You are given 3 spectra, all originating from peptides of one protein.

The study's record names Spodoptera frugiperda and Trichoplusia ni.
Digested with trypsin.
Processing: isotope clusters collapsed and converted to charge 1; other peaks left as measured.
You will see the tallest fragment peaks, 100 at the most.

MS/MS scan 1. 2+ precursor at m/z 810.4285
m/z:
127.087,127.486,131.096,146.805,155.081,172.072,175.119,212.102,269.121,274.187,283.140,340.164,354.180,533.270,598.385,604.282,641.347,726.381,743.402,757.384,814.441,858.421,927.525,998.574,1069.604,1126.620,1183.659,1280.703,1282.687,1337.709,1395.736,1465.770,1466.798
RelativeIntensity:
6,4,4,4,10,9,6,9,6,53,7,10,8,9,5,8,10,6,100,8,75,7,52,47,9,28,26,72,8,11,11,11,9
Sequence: GPAGGPGGAALAPIGSDVR
Probability: 99%
Peak labels: 743.40 [y7] | 814.44 [y8] | 1280.70 [y14] | 274.19 [y2] | 927.53 [y9] | 998.57 [y10] | 1126.62 [y12] | 1183.66 [y13] | 1337.71 [y15] | 1465.77 [y17] | 155.08 [b2] | 340.16 [b5] | 533.27 [y5] | 212.10 [internal GGP] | 1069.60 [y11] | 354.18 [internal PGGAA] | 604.28 [b9-H2O] | 283.14 [b4] | 175.12 [y1] | 127.09 [a2] | 726.38 [y7-NH3]

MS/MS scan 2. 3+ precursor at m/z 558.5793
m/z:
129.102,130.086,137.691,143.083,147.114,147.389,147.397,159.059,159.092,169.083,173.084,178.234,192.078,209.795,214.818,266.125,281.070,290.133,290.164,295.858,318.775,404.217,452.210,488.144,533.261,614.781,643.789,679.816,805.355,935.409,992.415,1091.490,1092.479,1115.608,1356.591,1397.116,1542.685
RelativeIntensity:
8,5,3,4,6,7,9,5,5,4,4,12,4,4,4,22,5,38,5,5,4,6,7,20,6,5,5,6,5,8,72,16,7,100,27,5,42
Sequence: MWAGHVGGTEDEGAEK
Probability: 99%
Peak labels: 992.42 [y10] | 1542.69 [y15] | 290.13 [a2] | 1356.59 [y14] | 266.13 [internal AGH] | 1091.49 [y11] | 935.41 [y9] | 129.10 [y1-H2O] | 533.26 [y5] | 147.11 [y1] | 404.22 [y4] | 159.09 [imm(W)] | 614.78 [y12^2] | 130.09 [y1-NH3]

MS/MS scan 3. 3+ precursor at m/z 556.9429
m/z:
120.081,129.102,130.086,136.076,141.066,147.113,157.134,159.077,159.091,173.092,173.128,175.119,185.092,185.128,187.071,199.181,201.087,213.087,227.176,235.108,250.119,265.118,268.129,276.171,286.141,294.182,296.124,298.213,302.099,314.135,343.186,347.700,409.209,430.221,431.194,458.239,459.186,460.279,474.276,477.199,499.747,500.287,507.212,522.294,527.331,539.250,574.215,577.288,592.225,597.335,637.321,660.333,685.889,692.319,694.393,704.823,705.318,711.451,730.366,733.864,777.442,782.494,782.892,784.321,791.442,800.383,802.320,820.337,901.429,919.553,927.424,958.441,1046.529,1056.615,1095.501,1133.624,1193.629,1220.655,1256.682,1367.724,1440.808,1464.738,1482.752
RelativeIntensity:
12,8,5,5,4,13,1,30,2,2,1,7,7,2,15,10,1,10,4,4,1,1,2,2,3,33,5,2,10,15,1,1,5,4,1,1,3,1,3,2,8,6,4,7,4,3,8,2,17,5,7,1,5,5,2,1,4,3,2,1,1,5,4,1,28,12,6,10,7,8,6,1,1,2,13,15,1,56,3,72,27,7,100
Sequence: DADFSWRPPPPVER
Probability: 99%
Peak labels: 1482.75 [y12] | 1367.72 [y11] | 1220.66 [y10] | 294.18 [internal PPV] | 159.08 [a2] | 791.44 [y7] | 187.07 [b2] | 1133.62 [y9] | 120.08 [imm(F)] | 302.10 [b3] | 175.12 [y1] | 1464.74 [y12-H2O] | 500.29 [y4] | 597.34 [y5] | 235.11 [internal FS] | 430.22 [internal SWR] | 474.28 [y8^2] | 577.29 [internal FSWR] | 159.09 [imm(W)] | 694.39 [y6] | 347.70 [y6^2] | 343.19 [internal WR]

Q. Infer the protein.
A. Transmembrane protein 131 (LOC113503111, A0A7E5WIX3, Trichoplusia ni).